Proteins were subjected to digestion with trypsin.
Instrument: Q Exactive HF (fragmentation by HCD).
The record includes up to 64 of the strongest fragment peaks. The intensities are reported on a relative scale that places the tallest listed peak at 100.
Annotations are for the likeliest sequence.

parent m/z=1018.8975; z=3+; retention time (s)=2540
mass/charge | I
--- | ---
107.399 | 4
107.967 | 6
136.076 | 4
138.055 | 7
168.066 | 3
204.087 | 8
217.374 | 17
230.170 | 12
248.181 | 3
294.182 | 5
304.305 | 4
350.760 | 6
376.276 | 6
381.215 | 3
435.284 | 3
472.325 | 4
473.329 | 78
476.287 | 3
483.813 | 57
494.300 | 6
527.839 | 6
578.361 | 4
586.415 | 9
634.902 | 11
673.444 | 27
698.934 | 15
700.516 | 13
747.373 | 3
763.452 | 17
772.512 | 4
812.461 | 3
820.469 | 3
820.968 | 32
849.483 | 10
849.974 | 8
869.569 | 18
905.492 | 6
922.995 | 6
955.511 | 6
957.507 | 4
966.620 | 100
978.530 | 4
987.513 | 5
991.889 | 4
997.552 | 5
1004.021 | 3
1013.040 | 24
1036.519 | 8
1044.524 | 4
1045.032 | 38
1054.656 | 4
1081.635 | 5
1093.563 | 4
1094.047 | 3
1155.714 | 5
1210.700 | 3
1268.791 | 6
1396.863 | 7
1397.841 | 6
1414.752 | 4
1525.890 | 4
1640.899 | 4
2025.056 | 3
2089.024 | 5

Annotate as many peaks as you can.
y1 376.276, y2 473.329, y3 586.415, y4 673.444, y5 772.512, y6 869.569, y6++ 435.284, y7 966.620, y7++ 483.813, y8 1081.635, y9 1210.700, y11 1414.752, b2 700.516, b2++ 350.760, b5 1054.656, b5++ 527.839, b6 1155.714, b6++ 578.361, b7 1268.791, b7++ 634.902, b8 1396.863, b8++ 698.934, b9 1525.890, b9++ 763.452, b10++ 820.968, b11++ 849.483, b12++ 922.995, b13++ 987.513, b14 2089.024, b14++ 1045.032, b15++ 1093.563, b10-NH3++ 812.461, b14-CH4SO 2025.056, b14-NH3++ 1036.519, int. PPV 294.182, int. PPVS 381.215, int. PPVSL 494.300, cleaved tag 230.170

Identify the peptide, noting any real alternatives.
[TMT6plex]-LK[TMT6plex]PQETLQEN[Deamidated]GM[Oxidation]EDPPVSLPK[TMT6plex]
Certainty: 99%

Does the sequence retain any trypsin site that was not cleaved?
It has none.

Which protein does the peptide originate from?
Nucleolar protein 56 (Nop56, F7FCF9), residues 483 to 503 (not unique: other genes encoding it, 1).